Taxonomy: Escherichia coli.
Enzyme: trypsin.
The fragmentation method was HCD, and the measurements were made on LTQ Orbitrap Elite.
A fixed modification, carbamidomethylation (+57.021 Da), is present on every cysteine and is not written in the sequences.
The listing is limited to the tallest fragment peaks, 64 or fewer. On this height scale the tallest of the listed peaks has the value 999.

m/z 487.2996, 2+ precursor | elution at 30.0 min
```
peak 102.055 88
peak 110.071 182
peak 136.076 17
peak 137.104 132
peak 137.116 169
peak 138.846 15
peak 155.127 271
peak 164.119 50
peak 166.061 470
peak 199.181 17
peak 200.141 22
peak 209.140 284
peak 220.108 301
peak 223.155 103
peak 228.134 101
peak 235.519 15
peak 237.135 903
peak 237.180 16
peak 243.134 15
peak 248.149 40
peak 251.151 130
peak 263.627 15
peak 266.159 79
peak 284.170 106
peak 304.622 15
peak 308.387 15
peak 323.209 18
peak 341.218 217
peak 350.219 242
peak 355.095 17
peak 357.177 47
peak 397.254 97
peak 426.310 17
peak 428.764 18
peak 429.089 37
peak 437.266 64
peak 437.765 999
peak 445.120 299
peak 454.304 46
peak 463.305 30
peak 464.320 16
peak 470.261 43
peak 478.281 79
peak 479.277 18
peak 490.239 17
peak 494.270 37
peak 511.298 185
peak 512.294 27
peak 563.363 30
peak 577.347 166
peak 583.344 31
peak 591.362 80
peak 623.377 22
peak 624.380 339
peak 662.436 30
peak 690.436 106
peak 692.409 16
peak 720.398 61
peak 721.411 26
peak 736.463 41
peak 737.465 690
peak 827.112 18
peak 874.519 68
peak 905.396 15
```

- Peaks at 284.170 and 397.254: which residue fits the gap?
  For a gap of 113.084, the match is leucine or isoleucine (L/I), with residue mass 113.084.

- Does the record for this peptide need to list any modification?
  Yes, the peptide has a heavy SILAC label on K8.

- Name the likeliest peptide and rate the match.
    VHIINLEK(+8) (99%)

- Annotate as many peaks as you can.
  y1 155.127
y2 284.170
y3 397.254
y4 511.298
y5 624.380
y6 737.465
y7 874.519
y7^2+ 437.765
b2 237.135
b3 350.219
b4 463.305
b5 577.347
b6 690.436
y1-H2O 137.116
y2-H2O 266.159
y4-NH3 494.270
y7-H2O^2+ 428.764
a2 209.140
a6 662.436
internal IN-CO 200.141
internal HI-CO 223.155
internal IN 228.134
internal LE 243.134
internal HI 251.151
internal IIN 341.218
internal NLE 357.177
internal IINL 454.304
internal INLE 470.261
internal HIIN 478.281
imm(E) 102.055
imm(H) 110.071

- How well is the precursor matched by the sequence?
  The calculated m/z comes out at 487.2997, for an error of -0.1 ppm.

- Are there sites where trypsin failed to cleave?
  The peptide contains none.